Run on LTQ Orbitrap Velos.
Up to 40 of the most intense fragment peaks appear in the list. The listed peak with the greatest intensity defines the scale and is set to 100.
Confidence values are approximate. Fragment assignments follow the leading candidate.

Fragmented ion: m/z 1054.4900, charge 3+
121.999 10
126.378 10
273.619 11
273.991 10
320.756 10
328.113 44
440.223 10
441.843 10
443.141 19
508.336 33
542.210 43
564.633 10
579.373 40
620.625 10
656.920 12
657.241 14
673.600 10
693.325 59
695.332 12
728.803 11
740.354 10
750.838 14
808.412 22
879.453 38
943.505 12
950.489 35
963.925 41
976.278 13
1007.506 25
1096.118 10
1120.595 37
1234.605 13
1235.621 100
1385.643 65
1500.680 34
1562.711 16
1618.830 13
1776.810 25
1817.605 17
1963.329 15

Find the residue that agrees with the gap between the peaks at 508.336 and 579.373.
The match is alanine (A): gap 71.037, residue mass 71.037.

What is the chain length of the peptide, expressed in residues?
24 residues.

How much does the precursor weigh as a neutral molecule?
In daltons, 3160.448, from (m/z − 1.00728) × 3.

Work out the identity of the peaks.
{"508.336": "y2+ +GK[iTRAQ8plex]", "579.373": "y3+ +A", "943.505": "y6+ +SNY", "1385.643": "y10+", "693.325": "y10++", "1500.680": "y11+ +D", "750.838": "y11++", "963.925": "y15++", "695.332": "b3+ +[iTRAQ8plex]-ENM[Oxidation]", "808.412": "b4+ +I", "879.453": "b5+ +A", "950.489": "b6+ +A", "1007.506": "b7+ +G", "1120.595": "b8+ +L", "1235.621": "b9+ +D", "1562.711": "b12+ +PDD", "1776.810": "b14+ +VD", "328.113": "int. DPD", "443.141": "int. DPDD", "542.210": "int. PDDVD"}

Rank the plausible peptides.
[iTRAQ8plex]-ENM[Oxidation]IAAGLDPDDVDPDDDSNYAGK[iTRAQ8plex] [confident, 99%]

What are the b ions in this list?
b3, b4, b5, b6, b7, b8, b9, b12 and b14.